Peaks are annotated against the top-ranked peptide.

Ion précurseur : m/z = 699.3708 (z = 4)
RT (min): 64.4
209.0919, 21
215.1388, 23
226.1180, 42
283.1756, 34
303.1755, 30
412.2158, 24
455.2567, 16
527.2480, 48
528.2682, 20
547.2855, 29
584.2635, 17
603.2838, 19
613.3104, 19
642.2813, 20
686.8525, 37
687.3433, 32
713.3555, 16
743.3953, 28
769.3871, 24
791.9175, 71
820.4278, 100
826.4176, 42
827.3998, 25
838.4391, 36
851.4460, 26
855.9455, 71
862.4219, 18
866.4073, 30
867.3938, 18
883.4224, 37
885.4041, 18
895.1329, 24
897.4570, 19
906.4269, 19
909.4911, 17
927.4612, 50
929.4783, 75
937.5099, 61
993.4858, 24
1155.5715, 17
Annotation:
613.3104  y10++
686.8525  y11++
743.3953  y12++
791.9175  y13++
820.4278  y14++
547.2855  y14+++
855.9455  y15++
929.4783  y16++
851.4460  y23+++
838.4391  b8
937.5099  b9
215.1388  a2
226.1180  int AGP
Best match: LEDGRGPLVFAGPIFMNHREQALAR, 90%
Modified residues: none
Chemical formula: C124H196N38O34S
Calculated mass: 2793.4497 Da
Explained intensity: 48%
Cleavages seen: 9 of 24
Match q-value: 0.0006
Protein match: E3 ubiquitin-protein ligase MYCBP2 (Mycbp2, Q7TPH6)
Organism: Mus musculus
Neutral mass: 2793.454 Da
Stretches of unproven order: L1-E2, D3-L8, M16-R25

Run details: The specimen is from Mus musculus. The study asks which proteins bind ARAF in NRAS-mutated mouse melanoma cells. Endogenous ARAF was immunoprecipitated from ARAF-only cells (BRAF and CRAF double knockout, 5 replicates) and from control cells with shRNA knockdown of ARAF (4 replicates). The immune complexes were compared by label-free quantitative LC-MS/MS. Experimental condition: strain: NRAS-mutated mouse melanoma cells; material: cultured melanoma cells; medium: HAM F-12 with 10% fetal bovine serum; extract: anti-ARAF immunoprecipitation, on-bead tryptic digest. The protein sample was treated with trypsin for digestion. The spectra come from Q Exactive HF-X, and fragmentation was by HCD.